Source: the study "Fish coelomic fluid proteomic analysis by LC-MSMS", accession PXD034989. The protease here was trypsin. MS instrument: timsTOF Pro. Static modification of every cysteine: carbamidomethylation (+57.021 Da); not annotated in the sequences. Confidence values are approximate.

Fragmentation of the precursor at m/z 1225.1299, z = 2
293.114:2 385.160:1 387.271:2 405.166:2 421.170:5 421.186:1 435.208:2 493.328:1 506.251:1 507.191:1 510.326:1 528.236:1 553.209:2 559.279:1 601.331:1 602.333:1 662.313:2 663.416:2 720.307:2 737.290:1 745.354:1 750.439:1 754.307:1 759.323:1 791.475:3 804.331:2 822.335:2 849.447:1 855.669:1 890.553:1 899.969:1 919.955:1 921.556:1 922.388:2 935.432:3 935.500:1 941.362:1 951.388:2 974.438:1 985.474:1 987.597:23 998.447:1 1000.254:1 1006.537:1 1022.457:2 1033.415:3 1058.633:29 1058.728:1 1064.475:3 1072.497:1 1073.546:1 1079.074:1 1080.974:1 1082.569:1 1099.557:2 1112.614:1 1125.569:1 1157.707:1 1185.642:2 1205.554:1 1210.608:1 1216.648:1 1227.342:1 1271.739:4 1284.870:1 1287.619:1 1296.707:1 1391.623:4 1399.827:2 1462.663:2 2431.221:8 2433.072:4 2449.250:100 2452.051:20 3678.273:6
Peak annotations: 387.27 [y3+] | 663.42 [y5+] | 791.48 [y6+] | 890.55 [y7+] | 987.60 [y8+] | 1058.63 [y9+] | 1157.71 [y10+] | 1271.74 [y11+] | 1079.07 [y18++] | 293.11 [b2+] | 421.17 [b3+] | 662.31 [b5+] | 822.34 [b6+] | 951.39 [b7+] | 1391.62 [b11+] | 1462.66 [b12+] | 1006.54 [y17-NH3++] | 804.33 [b6-H2O+] | 1033.42 [b8-NH3+] | 2449.25 [precursor+] | 601.33 [PVQYL internal]
Rank 1: EYQLQCEVQNVAPVQYLVLR - 0.99
Modified residues: only the fixed ones
Formula: C109H173N29O33S
Matched intensity: 64%
Measured neutral mass: 2448.245 Da
Order taken from the database: E1-Y2, L4-Q5, V8-Q9, Y16-L17, V18-R20